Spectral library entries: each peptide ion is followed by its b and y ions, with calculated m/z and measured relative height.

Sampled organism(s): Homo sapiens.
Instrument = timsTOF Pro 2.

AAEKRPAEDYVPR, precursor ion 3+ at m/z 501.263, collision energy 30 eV
272.172 409 y2
371.240 373 y3
484.743 445 b9^2
534.303 945 y4
551.786 355 y9^2
556.320 752 b5
566.275 488 b10^2
615.809 999 b11^2
615.833 488 y10^2
649.330 530 y5
653.373 337 b6
680.354 860 y11^2
715.873 572 y12^2
778.373 421 y6
849.410 265 y7
853.453 373 b8
946.463 536 y8
968.480 265 b9
1131.543 523 b10

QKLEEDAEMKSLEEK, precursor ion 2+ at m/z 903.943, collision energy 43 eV
370.245 504 b3
405.198 469 y3
518.282 999 y4
605.314 583 y5
628.330 371 b5
733.409 186 y6
743.357 460 b6
814.394 212 b7
864.450 186 y7
943.437 80 b8
993.492 168 y8
1064.529 707 y9
1074.477 398 b9
1179.556 318 y10
1202.572 477 b10
1308.599 327 y11
1437.641 424 y12
1531.731 88 b13

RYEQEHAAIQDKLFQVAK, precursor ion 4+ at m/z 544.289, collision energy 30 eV
317.218 394 y3
417.266 547 y7^2
422.191 375 b6^2
445.277 327 y4
449.214 447 b3
457.709 869 b7^2
493.228 360 b8^2
549.770 543 b9^2
577.273 442 b4
592.345 403 y5
613.799 418 b10^2
630.869 240 y11^2
666.388 504 y12^2
671.313 596 b11^2
705.429 380 y6
706.315 370 b5
734.917 130 y13^2
735.360 999 b12^2
791.902 394 b13^2
833.524 384 y7
843.374 197 b6
865.436 442 b14^2
914.411 283 b7
948.551 279 y8
985.449 216 b8
1076.610 303 y9
1098.533 125 b9
1226.591 226 b10

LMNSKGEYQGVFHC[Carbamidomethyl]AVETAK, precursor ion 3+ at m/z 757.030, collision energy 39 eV
319.198 397 y3
359.175 311 b3
446.207 721 b4
448.240 787 y4
458.221 562 y8^2
526.247 60 b9^2
531.755 708 y9^2
547.309 324 y5
574.302 483 b5
604.292 410 b11^2
609.800 490 y11^2
618.346 417 y6
631.323 384 b6
746.356 351 b13^2
755.361 536 y13^2
760.366 999 b7
778.376 893 y7
819.883 642 y14^2
848.393 728 y15^2
861.890 615 b15^2
911.424 146 b16^2
912.441 483 y16^2
915.435 258 y8
923.429 265 b8
955.957 556 y17^2
975.945 364 b17^2
1012.978 457 y18^2
1026.469 404 b18^2
1062.504 490 y9
1078.499 258 y19^2
1108.509 384 b10
1207.578 556 b11
1354.646 847 b12

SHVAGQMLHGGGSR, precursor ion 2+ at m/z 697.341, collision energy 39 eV
225.098 133 b2
324.167 511 b3
395.204 999 b4
433.215 666 y5
570.274 488 y6
580.284 744 b6
683.358 566 y7
711.324 577 b7
814.399 355 y8
824.408 389 b8
942.457 511 y9
961.467 377 b9
999.479 477 y10
1070.516 455 y11
1169.584 111 y12

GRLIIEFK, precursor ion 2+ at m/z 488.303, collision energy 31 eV
294.181 830 y2
327.214 110 b3
423.224 324 y3
440.298 272 b4
536.308 300 y4
553.382 479 b5
649.392 148 y5
682.425 999 b6
762.476 365 y6
829.493 672 b7

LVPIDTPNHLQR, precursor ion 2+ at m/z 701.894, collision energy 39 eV
416.262 999 y3
553.320 658 y4
764.416 961 y6
865.464 696 y7
980.491 114 y8
987.526 126 b9
1093.575 873 y9
1190.628 809 y10

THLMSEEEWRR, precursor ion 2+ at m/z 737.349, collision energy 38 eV
352.198 803 b3
517.299 999 y3
699.313 669 b6
775.385 803 y5
828.356 937 b7
904.427 608 y6
991.459 731 y7
1235.584 422 y9

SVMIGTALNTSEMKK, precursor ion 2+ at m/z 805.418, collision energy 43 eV
318.148 999 b3
406.248 495 y3
431.232 803 b4
488.254 243 b5
622.323 420 y5
660.339 271 b7
723.371 570 y6
837.413 625 y7
887.466 747 b9
950.498 906 y8
988.513 84 b10
1021.535 971 y9
1075.545 336 b11
1122.582 821 y10
1179.604 681 y11
1204.588 504 b12
1292.688 411 y12
1423.728 177 y13

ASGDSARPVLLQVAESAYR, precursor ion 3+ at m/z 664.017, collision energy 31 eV
348.669 356 y6^2
409.219 356 y3
421.212 429 b9^2
462.233 493 y8^2
477.754 338 b10^2
496.251 921 y4
518.775 401 y9^2
534.296 725 b11^2
598.325 566 b12^2
624.851 397 y11^2
625.294 552 y5
645.295 164 b7
647.859 630 b13^2
673.377 365 y12^2
683.378 388 b14^2
696.331 999 y6
751.428 310 y13^2
786.946 493 y14^2
795.400 908 y7
830.462 297 y15^2
841.416 246 b9
887.976 297 y16^2
908.465 370 b18^2
916.487 310 y17^2
923.458 652 y8
954.500 479 b10
960.003 265 y18^2
1036.542 292 y9
1067.584 620 b11
1195.643 301 b12
1294.711 164 b13
1345.747 315 y12

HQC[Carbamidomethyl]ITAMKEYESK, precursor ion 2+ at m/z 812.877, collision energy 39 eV
266.125 999 b2
539.240 511 b4
640.287 945 b5
655.293 527 y5
783.388 472 y6
914.429 364 y7
985.466 380 y8
1099.502 333 b9
1199.598 380 y10
1359.628 426 y11

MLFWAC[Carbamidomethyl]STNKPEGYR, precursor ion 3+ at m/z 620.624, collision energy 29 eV
245.132 330 b2
375.201 430 y6^2
392.200 155 b3
395.204 410 y3
526.262 368 y9^2
578.280 259 b4
606.277 305 y10^2
621.299 268 y5
641.796 430 y11^2
649.317 180 b5
734.836 882 y12^2
749.394 251 y6
808.370 999 y13^2
809.347 836 b6
863.437 276 y7
864.912 368 y14^2
964.485 263 y8
997.427 188 b8
1051.517 234 y9
1211.547 146 y10

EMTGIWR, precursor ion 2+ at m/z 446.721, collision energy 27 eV
361.198 435 y2
474.282 320 y3
531.304 682 y4
632.352 999 y5
763.392 198 y6